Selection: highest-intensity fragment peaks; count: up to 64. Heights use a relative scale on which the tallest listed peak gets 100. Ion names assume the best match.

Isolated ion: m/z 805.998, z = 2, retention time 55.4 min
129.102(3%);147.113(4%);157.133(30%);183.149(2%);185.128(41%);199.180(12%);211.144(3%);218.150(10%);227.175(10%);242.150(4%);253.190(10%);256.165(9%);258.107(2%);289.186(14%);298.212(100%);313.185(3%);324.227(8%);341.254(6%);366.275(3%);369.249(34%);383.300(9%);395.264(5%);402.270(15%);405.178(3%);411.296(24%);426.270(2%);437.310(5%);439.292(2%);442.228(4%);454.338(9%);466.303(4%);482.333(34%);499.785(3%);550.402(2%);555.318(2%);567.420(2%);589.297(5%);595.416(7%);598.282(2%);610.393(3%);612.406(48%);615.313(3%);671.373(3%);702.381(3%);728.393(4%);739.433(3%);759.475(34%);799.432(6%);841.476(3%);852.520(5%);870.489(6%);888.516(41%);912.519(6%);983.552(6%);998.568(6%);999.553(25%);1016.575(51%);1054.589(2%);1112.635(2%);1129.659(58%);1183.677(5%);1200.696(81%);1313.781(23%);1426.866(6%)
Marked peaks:
147.113 y1
218.150 y2
289.186 y3
402.270 y4
612.406 y6
759.475 y7
888.516 y8
1016.575 y9
1129.659 y10
1200.696 y11
1313.781 y12
1426.866 y13
185.128 b2
298.212 b3
411.296 b4
482.333 b5
595.416 b6
852.520 b8
129.102 y1-H2O
998.568 y9-H2O
999.553 y9-NH3
499.785 y9-H2O^2+
1112.635 y10-NH3
1183.677 y11-NH3
157.133 a2
383.300 a4
454.338 a5
567.420 a6
183.149 PI-CO internal
199.180 IL-CO internal
211.144 PI internal
227.175 IL internal
242.150 LQ internal
256.165 LAA internal
258.107 QE internal
313.185 ALQ internal
324.227 PIL internal
369.249 ILAA internal
395.264 PILA internal
405.178 QEF internal
426.270 IALQ internal
442.228 ALQE internal
466.303 PILAA internal
Best candidate: AILIALQEFPILAAK
P(correct): 0.99
Modifications: none
Calculated monoisotopic mass: 1609.9807 Da
Share of listed intensity explained: 90%
Backbone bonds with an ion: 12 of 14
Residues whose order the peaks leave open: A1-I2, P10-I11

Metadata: Protease used: trypsin. Run on LTQ Orbitrap Elite, fragmented with HCD.